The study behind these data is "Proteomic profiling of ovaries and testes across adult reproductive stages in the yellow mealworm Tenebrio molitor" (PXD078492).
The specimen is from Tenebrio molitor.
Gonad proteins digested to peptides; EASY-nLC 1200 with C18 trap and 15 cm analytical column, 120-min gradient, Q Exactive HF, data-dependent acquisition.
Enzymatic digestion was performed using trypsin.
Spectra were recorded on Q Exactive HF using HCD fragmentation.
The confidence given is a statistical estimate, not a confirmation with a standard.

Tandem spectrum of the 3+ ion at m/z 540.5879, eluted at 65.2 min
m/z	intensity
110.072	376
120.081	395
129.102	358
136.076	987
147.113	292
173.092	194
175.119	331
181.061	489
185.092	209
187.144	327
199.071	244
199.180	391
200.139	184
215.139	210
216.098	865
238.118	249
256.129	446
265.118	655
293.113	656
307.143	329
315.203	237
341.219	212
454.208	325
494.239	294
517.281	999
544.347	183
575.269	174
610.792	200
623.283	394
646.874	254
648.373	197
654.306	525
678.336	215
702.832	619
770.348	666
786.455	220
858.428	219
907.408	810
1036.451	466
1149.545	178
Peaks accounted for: 216.10 b2 | 907.41 y7 | 770.35 y6 | 702.83 y12(2+) | 654.31 y11(2+) | 1036.45 y8 | 256.13 internal PSA | 120.08 Imm-F | 623.28 y5 | 110.07 Imm-H | 175.12 y1 | 454.21 y7(2+) | 494.24 y4 | 238.12 internal PSA-H2O | 199.07 b2-NH3 | 185.09 internal PS | 610.79 y10(2+) | 1149.55 y9 | 575.27 y9(2+)
Rank 1: SQPSALEHFETSMR
Estimated confidence: confident
Other candidates: none in contention
Modifications: none
Molecular formula: C68H106N20O24S
Explained intensity: 50%
Backbone bonds with an ion: 10 of 13
Precursor neutral mass: 1618.742 Da